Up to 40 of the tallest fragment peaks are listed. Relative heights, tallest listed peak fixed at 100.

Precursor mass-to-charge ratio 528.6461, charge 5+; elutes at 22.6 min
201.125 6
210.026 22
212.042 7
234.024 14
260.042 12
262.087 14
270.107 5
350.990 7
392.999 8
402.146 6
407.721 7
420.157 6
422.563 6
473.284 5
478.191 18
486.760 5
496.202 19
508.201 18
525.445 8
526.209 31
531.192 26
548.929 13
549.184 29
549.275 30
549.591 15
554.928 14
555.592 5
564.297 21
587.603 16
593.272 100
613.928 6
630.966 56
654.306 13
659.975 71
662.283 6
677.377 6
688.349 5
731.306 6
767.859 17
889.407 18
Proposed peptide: C[Carbamidomethyl]TGTELSLDQC[Carbamidomethyl]AH[Carbamidomethyl]HGTHITC[Carbamidomethyl]KR [doubtful, 35%] or C[Carbamidomethyl]TGTELSLDQC[Carbamidomethyl]AHH[Carbamidomethyl]GTHITC[Carbamidomethyl]KR [doubtful, 35%]
These differ only in where the modification sits.
Measured neutral mass: 2638.194 Da
Matched peaks, taking the likeliest candidate: internal-LS at 201.125, b2 at 262.087, b4-H2O at 402.146, y6²⁺ at 407.721, b4 at 420.157, y8²⁺ at 486.760, b5-H2O at 531.192, y13³⁺ at 554.928, y4 at 564.297, y14³⁺ at 593.272, y15³⁺ at 630.966, y16³⁺ at 659.975, b6 at 662.283, y5 at 677.377, b7-H2O at 731.306, y12²⁺ at 767.859, y14²⁺ at 889.407

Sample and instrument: Derived from Homo sapiens. Digestion of the proteins employed trypsin. Frag. method: HCD.